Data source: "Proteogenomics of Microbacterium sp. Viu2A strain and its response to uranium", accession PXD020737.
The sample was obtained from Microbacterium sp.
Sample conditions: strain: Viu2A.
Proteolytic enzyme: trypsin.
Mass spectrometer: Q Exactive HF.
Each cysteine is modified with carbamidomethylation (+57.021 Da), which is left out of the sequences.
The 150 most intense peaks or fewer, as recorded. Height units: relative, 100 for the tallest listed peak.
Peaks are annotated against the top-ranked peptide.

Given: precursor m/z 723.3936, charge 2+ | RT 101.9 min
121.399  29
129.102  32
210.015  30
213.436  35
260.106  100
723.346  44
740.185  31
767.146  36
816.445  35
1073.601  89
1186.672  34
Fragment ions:
| m/z | ion |
|---|---|
| 816.445 | y8+ |
| 1073.601 | y11+ |
| 1186.672 | y12+ |
| 260.106 | b2+ |
Candidate: VCLSGLTAVIDAAR
Confidence in the match: possible, 60%